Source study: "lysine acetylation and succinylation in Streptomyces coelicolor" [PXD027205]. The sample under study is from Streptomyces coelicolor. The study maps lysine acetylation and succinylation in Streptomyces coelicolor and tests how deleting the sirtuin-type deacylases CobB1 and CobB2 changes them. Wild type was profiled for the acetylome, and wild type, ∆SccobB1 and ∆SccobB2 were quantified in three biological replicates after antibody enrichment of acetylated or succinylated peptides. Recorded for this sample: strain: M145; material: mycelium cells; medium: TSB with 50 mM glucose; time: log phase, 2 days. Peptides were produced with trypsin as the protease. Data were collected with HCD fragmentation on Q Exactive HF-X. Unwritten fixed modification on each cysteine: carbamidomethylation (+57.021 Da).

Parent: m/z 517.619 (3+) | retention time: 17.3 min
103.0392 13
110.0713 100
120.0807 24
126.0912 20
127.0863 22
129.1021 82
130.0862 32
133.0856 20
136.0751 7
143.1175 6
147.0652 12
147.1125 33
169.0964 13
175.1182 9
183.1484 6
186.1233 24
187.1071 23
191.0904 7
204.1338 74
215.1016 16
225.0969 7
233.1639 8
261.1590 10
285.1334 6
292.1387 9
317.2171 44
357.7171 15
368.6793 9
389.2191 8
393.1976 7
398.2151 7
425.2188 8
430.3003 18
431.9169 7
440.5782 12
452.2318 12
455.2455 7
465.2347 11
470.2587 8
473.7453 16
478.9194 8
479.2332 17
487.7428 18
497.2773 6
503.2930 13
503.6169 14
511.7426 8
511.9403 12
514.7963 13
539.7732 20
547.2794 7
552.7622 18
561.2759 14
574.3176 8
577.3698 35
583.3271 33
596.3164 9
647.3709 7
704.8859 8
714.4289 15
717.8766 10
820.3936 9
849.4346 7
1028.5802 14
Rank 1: VDK(carb)HSNLHFIIGK [more likely than not, 65%]; else (carb)-VDKHSNLHFIIGK [less likely, 20%]
Localization is not certain.
Organism: Streptomyces coelicolor
Peak annotations (best match):
103.0392 13 unassigned
110.0713 100 immonium H
120.0807 24 immonium F
126.0912 20 unassigned
127.0863 22 unassigned
129.1021 82 y1-H2O
130.0862 32 y1-NH3
133.0856 20 unassigned
136.0751 7 unassigned
143.1175 6 unassigned
147.0652 12 unassigned
147.1125 33 y1
169.0964 13 unassigned
175.1182 9 unassigned
183.1484 6 unassigned
186.1233 24 y2-H2O
187.1071 23 a2
191.0904 7 unassigned
204.1338 74 y2
215.1016 16 b2
225.0969 7 HS internal
233.1639 8 FI-CO internal
261.1590 10 FI internal
285.1334 6 HF internal
292.1387 9 unassigned
317.2171 44 y3
357.7171 15 y6 2+
368.6793 9 unassigned
389.2191 8 y10 3+
393.1976 7 unassigned
398.2151 7 LHF internal
425.2188 8 unassigned
430.3003 18 y4
431.9169 7 unassigned
440.5782 12 unassigned
452.2318 12 unassigned
455.2455 7 unassigned
465.2347 11 unassigned
470.2587 8 unassigned
473.7453 16 unassigned
478.9194 8 unassigned
479.2332 17 b8-NH3 2+
487.7428 18 b8 2+
497.2773 6 unassigned
503.2930 13 unassigned
503.6169 14 unassigned
511.7426 8 unassigned
511.9403 12 precursor-NH3 3+
514.7963 13 y9 2+
539.7732 20 unassigned
547.2794 7 unassigned
552.7622 18 b9-NH3 2+
561.2759 14 b9 2+
574.3176 8 y10-H2O 2+
577.3698 35 y5
583.3271 33 y10 2+
596.3164 9 unassigned
647.3709 7 unassigned
704.8859 8 unassigned
714.4289 15 y6
717.8766 10 y12-NH3 2+
820.3936 9 b7-NH3
849.4346 7 unassigned
1028.5802 14 y9